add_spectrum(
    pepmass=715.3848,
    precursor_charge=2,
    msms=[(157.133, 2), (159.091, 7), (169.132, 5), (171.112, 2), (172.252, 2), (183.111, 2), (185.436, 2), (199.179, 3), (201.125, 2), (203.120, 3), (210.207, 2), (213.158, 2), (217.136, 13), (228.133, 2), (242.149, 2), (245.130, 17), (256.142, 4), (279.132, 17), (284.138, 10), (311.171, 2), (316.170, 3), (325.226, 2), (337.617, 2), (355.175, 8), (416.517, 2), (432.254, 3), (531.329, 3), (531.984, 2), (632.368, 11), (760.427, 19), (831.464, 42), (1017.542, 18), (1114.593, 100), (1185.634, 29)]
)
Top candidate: IMAPWAQTVVTGR, almost certain
Modifications: none | Calculated mass: 1428.7548 Da | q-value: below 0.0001 | From protein: Acetyl-CoA carboxylase 2 (ACACB, O00763) | Location: 2074-2086 | Protein's organism: Homo sapiens | Termini: one end was not made by the enzyme | Order not fixed by the main ion series: I1-M2, T8-V9, V10-R13
Identified fragments:
159.091 → immonium W
217.136 → a2
245.130 → b2
256.142 → int PW-CO
284.138 → int PW
316.170 → b3
355.175 → int APW
432.254 → y4
632.368 → y6
760.427 → y7
831.464 → y8
1017.542 → y9
1114.593 → y10
1185.634 → y11

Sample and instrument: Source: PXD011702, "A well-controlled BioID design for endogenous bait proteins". organism=Homo sapiens. Experimental condition: strain: HCT116; material: cells; treatment: doxorubicin and biotin; dose: doxorubicin 1 µM; biotin 50 µM; time: 24 h; medium: McCoy's 5A with dialyzed FBS; extract: streptavidin enrichment of biotinylated proteins. The digest was prepared with trypsin. The measurements were made on Q Exactive. The software merged each recognised isotope cluster into one peak at charge 1.